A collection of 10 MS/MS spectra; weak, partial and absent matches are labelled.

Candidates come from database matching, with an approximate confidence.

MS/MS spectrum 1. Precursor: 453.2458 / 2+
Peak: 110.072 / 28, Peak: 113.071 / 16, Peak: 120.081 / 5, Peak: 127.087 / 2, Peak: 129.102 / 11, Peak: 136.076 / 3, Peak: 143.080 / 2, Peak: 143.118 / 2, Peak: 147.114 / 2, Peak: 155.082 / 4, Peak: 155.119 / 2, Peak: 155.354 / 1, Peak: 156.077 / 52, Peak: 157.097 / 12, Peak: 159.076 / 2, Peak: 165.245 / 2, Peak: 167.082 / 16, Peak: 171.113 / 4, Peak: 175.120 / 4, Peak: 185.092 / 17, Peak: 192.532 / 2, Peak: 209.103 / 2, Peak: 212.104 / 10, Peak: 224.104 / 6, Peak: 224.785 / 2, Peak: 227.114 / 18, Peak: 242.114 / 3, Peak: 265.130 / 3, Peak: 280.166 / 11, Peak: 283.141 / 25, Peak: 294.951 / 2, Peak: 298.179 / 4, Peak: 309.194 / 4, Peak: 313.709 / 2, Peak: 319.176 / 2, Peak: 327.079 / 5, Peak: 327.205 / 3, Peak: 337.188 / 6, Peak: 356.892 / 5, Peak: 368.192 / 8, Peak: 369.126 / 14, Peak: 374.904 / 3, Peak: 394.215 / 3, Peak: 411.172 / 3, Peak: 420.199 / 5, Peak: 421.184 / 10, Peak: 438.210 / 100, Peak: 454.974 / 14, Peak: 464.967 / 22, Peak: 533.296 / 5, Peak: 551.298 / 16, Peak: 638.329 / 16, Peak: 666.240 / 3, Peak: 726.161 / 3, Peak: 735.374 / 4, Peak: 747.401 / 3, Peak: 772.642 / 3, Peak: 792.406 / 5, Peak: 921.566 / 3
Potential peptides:
1) LGPSIPNAH (very strong, 99%)
Interpreted peaks: 110.072 Imm-H, 127.087 int(GP-CO), 143.118 a2, 155.082 int(GP), 156.077 y1, 157.097 int(PS-CO), 167.082 int(PS-H2O), 171.113 b2, 185.092 int(PS), 209.103 y2-H2O, 212.104 int(PN), 224.104 int(GPS-H2O), 227.114 y2, 242.114 int(GPS), 280.166 int(PSI-H2O), 283.141 int(PNA), 298.179 int(PSI), 337.188 b4-H2O, 368.192 y7^2+, 420.199 y4-H2O, 421.184 y4-NH3, 438.210 y4, 551.298 y5, 638.329 y6, 735.374 y7, 792.406 y8

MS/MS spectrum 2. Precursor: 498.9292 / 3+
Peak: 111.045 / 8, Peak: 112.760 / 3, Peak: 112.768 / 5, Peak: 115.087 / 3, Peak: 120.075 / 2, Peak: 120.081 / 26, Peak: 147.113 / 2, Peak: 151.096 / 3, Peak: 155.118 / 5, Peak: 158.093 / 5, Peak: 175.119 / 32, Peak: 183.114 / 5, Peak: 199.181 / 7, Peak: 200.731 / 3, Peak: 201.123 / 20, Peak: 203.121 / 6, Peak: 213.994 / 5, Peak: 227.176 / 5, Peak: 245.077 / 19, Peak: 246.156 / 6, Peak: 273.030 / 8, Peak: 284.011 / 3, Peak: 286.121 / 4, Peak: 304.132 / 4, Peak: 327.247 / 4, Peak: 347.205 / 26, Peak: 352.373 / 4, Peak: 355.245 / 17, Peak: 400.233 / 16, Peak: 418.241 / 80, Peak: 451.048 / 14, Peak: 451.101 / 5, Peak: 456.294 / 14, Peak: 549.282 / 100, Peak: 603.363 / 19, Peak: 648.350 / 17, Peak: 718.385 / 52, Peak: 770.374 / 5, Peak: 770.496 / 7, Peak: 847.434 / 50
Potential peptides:
1) RVVTFDEVMATAR (very strong, 99%)
Interpreted peaks: 120.081 Imm-F, 158.093 y1-NH3, 175.119 y1, 183.114 int(VT-H2O), 201.123 int(VT), 245.077 int(DE), 246.156 y2, 286.121 int(MAT-H2O), 304.132 int(MAT), 327.247 a3, 347.205 y3, 355.245 b3, 400.233 y4-H2O, 418.241 y4, 456.294 b4, 549.282 y5, 603.363 b5, 648.350 y6, 718.385 b6, 847.434 b7

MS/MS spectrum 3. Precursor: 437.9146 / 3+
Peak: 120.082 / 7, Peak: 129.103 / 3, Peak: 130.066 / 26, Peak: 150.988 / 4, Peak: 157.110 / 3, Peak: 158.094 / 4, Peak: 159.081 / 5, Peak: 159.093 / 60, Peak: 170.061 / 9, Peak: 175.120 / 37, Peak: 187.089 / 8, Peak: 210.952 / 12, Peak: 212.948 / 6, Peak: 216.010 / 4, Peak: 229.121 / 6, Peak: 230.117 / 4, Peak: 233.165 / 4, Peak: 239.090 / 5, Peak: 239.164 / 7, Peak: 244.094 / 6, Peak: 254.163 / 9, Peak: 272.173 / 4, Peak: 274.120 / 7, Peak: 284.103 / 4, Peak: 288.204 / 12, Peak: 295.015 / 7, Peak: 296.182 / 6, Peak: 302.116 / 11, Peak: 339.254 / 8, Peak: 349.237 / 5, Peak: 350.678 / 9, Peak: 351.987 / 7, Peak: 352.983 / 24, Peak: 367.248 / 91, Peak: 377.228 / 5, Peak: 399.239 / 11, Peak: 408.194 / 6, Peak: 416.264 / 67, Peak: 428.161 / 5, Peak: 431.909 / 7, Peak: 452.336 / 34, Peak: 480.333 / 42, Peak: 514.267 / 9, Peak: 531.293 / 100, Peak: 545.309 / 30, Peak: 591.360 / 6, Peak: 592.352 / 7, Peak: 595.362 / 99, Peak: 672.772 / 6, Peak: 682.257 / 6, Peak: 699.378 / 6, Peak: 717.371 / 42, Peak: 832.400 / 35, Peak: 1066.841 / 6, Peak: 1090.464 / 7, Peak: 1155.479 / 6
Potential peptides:
1) RPLIDWDQIR (very strong, 99%)
Interpreted peaks: 157.110 y1-H2O, 158.094 y1-NH3, 159.093 Imm-W, 175.120 y1, 229.121 int(ID), 244.094 int(DQ), 254.163 b2, 274.120 int(DW-CO), 288.204 y2, 302.116 int(DW), 339.254 a3, 349.237 b3-H2O, 350.678 y5-NH3^2+, 367.248 b3, 399.239 y3-NH3, 408.194 y6-NH3^2+, 416.264 y3, 431.909 parent-H2O^3+, 452.336 a4, 480.333 b4, 514.267 y4-NH3, 531.293 y4, 595.362 b5, 717.371 y5, 832.400 y6

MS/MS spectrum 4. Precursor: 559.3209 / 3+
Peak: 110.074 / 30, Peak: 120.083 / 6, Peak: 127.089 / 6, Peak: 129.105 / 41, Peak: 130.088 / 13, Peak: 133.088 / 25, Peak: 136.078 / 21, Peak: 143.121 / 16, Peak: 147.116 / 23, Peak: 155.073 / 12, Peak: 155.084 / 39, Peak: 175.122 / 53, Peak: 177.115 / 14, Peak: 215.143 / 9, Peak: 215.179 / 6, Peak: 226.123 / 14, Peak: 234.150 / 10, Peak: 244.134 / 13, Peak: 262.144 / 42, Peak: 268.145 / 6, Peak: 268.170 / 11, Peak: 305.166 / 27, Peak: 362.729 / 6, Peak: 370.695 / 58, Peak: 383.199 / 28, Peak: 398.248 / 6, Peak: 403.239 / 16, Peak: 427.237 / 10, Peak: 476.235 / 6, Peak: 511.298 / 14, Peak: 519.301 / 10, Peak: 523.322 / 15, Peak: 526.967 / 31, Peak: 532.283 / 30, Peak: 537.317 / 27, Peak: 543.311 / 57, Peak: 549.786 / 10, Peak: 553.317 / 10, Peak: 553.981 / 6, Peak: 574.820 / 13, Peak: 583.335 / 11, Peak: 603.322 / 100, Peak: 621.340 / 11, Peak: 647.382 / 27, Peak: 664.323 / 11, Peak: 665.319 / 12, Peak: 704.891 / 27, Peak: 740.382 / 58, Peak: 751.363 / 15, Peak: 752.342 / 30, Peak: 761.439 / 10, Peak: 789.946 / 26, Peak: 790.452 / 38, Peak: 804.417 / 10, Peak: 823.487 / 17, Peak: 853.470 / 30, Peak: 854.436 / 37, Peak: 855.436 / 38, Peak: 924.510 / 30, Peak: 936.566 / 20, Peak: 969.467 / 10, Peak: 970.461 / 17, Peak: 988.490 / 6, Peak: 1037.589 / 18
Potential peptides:
1) [+42.0106]-VGLAKQIALHAELDR (strong, 90%)
Interpreted peaks: 110.074 Imm-H, 175.122 y1, 370.695 y6^2+, 403.239 y3, 427.237 y7^2+, 519.301 y9^2+, 532.283 y4, 574.820 y10-NH3^2+, 583.335 y10^2+, 603.322 y5, 647.382 y11^2+, 740.382 y6, 853.470 y7, 924.510 y8, 1037.589 y9

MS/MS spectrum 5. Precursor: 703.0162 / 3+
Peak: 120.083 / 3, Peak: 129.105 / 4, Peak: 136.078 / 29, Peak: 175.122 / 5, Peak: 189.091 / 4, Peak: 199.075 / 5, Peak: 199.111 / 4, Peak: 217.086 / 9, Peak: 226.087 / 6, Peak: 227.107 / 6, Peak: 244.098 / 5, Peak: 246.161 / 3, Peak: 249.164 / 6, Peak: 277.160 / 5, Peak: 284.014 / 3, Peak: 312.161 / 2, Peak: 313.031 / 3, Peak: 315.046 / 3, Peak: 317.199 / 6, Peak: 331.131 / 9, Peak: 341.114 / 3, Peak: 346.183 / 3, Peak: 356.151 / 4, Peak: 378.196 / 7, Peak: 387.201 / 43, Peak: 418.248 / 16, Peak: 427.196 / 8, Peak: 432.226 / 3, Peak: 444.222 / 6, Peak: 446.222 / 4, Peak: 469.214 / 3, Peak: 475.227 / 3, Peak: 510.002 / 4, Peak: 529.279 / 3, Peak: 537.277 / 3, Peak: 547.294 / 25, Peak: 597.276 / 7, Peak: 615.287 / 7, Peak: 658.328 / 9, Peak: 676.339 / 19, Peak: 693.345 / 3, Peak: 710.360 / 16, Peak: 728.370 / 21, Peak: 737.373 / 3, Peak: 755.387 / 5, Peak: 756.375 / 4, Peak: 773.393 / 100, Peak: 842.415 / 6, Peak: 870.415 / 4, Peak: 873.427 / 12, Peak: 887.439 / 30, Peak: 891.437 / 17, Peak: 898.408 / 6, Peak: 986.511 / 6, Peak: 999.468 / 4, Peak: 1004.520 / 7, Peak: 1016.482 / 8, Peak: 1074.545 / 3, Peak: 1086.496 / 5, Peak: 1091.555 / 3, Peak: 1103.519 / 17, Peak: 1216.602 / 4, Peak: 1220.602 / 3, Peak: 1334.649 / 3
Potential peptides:
1) [+43.0058]-N[+0.9840]ISKQIYLSENPEETAAR (weak, 55%)
2) [+43.0058]-NISKQIYLSENPEETAAR picked at isotope +1 (very weak, 30%)
3) [+43.0058]-NISKQ[+0.9840]IYLSENPEETAAR (very weak, 15%)
Interpreted peaks (best match): 136.078 Imm-Y, 175.122 y1, 189.091 int(SE-CO), 199.075 int(SE-H2O), 199.111 int(PE-CO), 217.086 int(SE), 226.087 int(EN-H2O), 227.107 int(PE), 244.098 int(EN), 246.161 y2, 249.164 int(IY-CO), 277.160 int(IY), 317.199 y3, 331.131 int(SEN), 356.151 int(PEE), 378.196 y7-H2O^2+, 387.201 y7^2+, 418.248 y4, 444.222 y8^2+, 529.279 y5-H2O, 547.294 y5, 658.328 y6-H2O, 676.339 y6, 755.387 y7-H2O, 773.393 y7, 870.415 y8-NH3, 887.439 y8, 1016.482 y9, 1086.496 y10-NH3, 1103.519 y10, 1216.602 y11

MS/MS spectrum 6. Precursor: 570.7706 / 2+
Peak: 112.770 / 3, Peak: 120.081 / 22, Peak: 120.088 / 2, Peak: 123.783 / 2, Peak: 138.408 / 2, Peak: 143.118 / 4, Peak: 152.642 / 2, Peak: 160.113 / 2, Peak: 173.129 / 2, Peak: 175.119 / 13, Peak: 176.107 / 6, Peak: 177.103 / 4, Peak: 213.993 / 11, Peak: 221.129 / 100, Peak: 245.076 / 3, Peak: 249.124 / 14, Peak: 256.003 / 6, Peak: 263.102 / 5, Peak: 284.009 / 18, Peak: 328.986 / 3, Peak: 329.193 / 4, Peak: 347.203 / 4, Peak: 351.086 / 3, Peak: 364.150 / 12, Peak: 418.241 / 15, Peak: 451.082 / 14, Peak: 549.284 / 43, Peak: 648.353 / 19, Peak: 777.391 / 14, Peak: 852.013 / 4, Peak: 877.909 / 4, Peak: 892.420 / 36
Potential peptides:
1) TFDEVMATAR (very strong, 99%)
Interpreted peaks: 120.081 Imm-F, 175.119 y1, 221.129 a2, 245.076 int(DE), 249.124 b2, 263.102 int(FD), 329.193 y3-H2O, 347.203 y3, 364.150 b3, 418.241 y4, 549.284 y5, 648.353 y6, 777.391 y7, 892.420 y8

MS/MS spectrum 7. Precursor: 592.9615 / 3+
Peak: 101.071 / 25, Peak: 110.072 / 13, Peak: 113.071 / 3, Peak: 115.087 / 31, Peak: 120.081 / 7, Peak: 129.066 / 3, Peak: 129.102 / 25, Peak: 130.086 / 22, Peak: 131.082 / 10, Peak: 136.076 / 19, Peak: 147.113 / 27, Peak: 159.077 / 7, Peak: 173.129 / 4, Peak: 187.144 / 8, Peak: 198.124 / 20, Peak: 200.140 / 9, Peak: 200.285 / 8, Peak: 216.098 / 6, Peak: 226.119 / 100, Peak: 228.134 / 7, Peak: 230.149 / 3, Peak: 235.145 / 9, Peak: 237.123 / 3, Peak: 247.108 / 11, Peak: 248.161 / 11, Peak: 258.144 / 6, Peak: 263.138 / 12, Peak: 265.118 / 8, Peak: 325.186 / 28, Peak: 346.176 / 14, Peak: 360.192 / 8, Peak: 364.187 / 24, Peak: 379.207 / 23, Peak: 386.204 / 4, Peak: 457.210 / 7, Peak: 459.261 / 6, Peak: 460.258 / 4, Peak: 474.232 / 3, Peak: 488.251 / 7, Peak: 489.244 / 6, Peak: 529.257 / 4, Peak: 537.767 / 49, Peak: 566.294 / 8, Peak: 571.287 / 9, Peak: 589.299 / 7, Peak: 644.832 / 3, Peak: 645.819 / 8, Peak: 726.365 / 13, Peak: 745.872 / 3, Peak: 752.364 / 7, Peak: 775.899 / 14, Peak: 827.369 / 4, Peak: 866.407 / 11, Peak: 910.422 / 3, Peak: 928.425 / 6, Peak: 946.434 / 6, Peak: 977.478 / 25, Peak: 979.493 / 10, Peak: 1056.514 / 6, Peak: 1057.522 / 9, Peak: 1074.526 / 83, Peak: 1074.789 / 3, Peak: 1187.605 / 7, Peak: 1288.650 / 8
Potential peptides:
1) PQVYTLPPSREEMTK picked at isotope +1 (strong, 90%)
Interpreted peaks: 101.071 Imm-Q, 129.102 y1-H2O, 130.086 y1-NH3, 136.076 Imm-Y, 147.113 y1, 198.124 a2, 200.140 int(QV-CO), 226.119 b2, 228.134 int(QV), 230.149 y2-H2O, 235.145 int(VY-CO), 237.123 int(YT-CO), 247.108 int(YT-H2O), 248.161 y2, 263.138 int(VY), 265.118 int(YT), 325.186 b3, 346.176 int(VYT-H2O), 364.187 int(VYT), 460.258 a4, 488.251 b4, 489.244 y8^2+, 529.257 y9-NH3^2+, 537.767 y9^2+, 571.287 b5-H2O, 589.299 b5, 644.832 y11^2+, 726.365 y12^2+, 775.899 y13^2+, 977.478 y8, 1056.514 y9-H2O, 1057.522 y9-H2O 13C, 1074.526 y9, 1187.605 y10, 1288.650 y11

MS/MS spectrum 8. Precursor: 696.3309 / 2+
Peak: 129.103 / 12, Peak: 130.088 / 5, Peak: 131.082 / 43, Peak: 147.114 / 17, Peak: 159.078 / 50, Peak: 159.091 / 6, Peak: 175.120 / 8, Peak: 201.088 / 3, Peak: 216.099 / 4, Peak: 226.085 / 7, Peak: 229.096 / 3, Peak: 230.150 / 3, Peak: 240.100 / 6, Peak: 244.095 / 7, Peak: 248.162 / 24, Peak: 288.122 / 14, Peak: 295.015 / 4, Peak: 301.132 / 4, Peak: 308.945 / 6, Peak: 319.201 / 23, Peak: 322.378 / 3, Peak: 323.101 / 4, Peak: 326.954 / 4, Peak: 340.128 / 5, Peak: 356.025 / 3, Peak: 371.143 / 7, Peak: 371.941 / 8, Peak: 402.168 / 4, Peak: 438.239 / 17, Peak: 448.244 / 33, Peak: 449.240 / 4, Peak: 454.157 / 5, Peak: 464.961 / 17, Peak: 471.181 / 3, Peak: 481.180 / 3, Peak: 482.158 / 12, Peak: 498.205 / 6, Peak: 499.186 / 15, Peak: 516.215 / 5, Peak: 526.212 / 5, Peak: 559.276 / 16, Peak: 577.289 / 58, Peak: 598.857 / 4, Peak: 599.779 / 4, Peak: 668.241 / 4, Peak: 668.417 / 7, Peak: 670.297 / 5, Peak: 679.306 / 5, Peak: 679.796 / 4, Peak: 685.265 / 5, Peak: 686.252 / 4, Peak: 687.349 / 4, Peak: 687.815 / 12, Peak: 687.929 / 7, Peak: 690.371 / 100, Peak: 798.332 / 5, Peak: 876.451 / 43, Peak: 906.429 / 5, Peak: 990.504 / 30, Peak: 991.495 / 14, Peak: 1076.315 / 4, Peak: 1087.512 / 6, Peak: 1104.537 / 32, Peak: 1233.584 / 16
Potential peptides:
1) SAENNWIEEATK (very strong, 99%)
Interpreted peaks: 129.103 y1-H2O, 130.088 y1-NH3, 131.082 a2, 147.114 y1, 159.078 b2, 159.091 Imm-W, 201.088 int(AE), 216.099 int(EN-CO), 226.085 int(EN-H2O), 229.096 int(NN), 230.150 y2-H2O, 244.095 int(EN), 248.162 y2, 288.122 b3, 301.132 int(NW), 319.201 y3, 402.168 b4, 448.244 y4, 498.205 b5-H2O, 499.186 b5-NH3, 516.215 b5, 559.276 y5-H2O, 577.289 y5, 685.265 b6-NH3, 687.815 parent-NH3^2+, 690.371 y6, 876.451 y7, 990.504 y8, 1087.512 y9-NH3, 1104.537 y9, 1233.584 y10

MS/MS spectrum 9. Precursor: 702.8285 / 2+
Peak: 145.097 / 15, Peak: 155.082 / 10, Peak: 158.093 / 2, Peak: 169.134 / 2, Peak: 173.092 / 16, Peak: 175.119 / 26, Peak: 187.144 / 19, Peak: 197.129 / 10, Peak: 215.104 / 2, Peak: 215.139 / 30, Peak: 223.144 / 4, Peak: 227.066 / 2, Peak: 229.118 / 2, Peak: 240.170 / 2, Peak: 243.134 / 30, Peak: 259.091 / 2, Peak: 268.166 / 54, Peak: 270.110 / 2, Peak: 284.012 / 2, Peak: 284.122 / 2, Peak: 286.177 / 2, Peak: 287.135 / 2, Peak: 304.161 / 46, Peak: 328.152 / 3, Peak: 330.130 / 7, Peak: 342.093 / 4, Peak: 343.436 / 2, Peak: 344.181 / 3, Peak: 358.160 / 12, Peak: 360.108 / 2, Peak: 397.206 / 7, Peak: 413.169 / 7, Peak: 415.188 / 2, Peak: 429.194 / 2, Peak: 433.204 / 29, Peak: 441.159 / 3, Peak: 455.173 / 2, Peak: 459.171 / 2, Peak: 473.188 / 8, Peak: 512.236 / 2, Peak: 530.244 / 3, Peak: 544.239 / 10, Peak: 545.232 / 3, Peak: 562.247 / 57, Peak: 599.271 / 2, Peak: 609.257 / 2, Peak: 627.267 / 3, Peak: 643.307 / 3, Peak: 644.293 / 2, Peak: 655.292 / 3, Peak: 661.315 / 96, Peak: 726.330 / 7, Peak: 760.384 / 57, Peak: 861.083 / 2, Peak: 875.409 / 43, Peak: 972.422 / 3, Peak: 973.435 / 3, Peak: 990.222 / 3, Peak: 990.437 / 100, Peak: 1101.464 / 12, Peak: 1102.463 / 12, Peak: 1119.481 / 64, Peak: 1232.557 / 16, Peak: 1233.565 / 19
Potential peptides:
1) ATLEDDVVEEER (very strong, 99%)
Interpreted peaks: 145.097 a2, 155.082 b2-H2O, 158.093 y1-NH3, 173.092 b2, 175.119 y1, 187.144 int(TL-CO), 197.129 int(TL-H2O), 215.104 int(DV), 215.139 int(TL), 229.118 int(VE), 243.134 int(LE), 259.091 int(EE), 268.166 b3-H2O, 286.177 b3, 287.135 y2-NH3, 304.161 y2, 330.130 int(DDV), 344.181 int(TLE), 358.160 int(LED), 397.206 b4-H2O, 433.204 y3, 459.171 int(EDDV), 473.188 int(LEDD), 512.236 b5-H2O, 530.244 b5, 544.239 y4-H2O, 562.247 y4, 627.267 b6-H2O, 643.307 y5-H2O, 644.293 y5-NH3, 661.315 y5, 726.330 b7-H2O, 760.384 y6, 875.409 y7, 972.422 y8-H2O, 990.437 y8, 1101.464 y9-H2O, 1102.463 y9-NH3, 1119.481 y9, 1232.557 y10, 1233.565 y10 13C

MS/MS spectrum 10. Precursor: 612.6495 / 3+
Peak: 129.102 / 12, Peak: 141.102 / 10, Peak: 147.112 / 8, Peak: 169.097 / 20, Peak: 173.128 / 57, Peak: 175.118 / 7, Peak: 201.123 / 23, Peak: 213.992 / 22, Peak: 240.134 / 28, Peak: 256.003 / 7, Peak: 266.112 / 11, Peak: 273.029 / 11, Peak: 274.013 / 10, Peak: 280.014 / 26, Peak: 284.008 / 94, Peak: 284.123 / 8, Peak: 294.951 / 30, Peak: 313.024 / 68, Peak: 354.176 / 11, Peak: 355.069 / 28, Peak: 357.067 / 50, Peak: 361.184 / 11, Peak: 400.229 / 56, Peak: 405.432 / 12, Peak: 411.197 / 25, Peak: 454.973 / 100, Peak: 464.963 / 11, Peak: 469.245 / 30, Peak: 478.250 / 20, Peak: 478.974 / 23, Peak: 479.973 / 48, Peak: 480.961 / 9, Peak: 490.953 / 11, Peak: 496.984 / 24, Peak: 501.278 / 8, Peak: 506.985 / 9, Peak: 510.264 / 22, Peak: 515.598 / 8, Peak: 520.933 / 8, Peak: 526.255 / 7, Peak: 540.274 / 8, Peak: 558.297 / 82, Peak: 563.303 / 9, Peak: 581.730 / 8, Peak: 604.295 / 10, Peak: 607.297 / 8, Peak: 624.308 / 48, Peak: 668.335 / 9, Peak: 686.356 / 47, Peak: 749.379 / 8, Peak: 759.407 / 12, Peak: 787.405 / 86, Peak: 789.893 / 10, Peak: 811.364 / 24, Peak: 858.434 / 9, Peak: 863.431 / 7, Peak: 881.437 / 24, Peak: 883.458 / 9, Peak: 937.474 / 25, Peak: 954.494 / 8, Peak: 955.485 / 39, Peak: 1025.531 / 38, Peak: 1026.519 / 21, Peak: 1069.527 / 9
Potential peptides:
1) GSLPAGGAGVNPATQGTPAGR (very strong, 99%)
Interpreted peaks: 175.118 y1, 240.134 b3-H2O, 354.176 int(PAGGA), 400.229 y4, 411.197 int(PAGGAG), 469.245 y10-H2O^2+, 478.250 y10^2+, 501.278 y5, 540.274 b7, 558.297 y6, 668.335 b9, 686.356 y7, 787.405 y8, 789.893 y18^2+, 858.434 y9, 863.431 b11-H2O, 881.437 b11, 937.474 y10-H2O, 955.485 y10, 1069.527 y11

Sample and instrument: Species of origin: Homo sapiens. MS2 fragmentation method: HCD.